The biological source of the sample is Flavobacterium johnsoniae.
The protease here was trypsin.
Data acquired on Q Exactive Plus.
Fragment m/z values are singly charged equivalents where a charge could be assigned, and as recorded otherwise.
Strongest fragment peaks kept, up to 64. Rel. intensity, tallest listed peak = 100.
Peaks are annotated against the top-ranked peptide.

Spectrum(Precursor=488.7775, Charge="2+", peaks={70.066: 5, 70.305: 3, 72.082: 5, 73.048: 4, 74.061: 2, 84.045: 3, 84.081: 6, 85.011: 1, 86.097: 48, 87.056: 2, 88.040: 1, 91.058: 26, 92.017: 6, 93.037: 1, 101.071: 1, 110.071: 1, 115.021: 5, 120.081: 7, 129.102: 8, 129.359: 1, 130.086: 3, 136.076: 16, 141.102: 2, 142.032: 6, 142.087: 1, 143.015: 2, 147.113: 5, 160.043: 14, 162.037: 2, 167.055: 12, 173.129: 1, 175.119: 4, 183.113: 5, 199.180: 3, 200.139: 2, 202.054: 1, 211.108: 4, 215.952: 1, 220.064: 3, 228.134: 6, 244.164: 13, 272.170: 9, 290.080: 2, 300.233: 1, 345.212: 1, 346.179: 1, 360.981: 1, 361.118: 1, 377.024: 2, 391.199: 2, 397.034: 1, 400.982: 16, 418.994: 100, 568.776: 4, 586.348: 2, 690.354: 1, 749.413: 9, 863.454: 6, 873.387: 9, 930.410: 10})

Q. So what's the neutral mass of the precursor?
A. By the relation M = (m/z − 1.00728) × 2, M is 975.540 Da.

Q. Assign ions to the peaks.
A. y1 +K 147.113 | y2 +P 244.164 | y3 +T 345.212 | y5 +QL 586.348 | y6 +Y 749.413 | y7 +N 863.454 | b2 +LN 228.134 | b3 +Y 391.199 | y1-18 129.102 | y1-17 130.086 | b2-17 211.108 | a2 200.139 | imm P 70.066 | imm T 74.061 | imm Q-17 84.045 | imm K-17 84.081 | imm L/I 86.097 | imm N 87.056 | imm Q 101.071 | imm Y 136.076

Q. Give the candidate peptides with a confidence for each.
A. LNYQLTPK, probability 0.99

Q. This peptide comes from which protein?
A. TonB-dependent Receptor Plug Domain (SAMN05444388_101504, A0A1M5GPF1), residues 527 to 534.

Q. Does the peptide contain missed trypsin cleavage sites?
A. Zero missed sites.

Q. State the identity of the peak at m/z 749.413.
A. Assignment for m/z 749.413: y6, i.e. the last 6 residues (YQLTPK), charge 1+.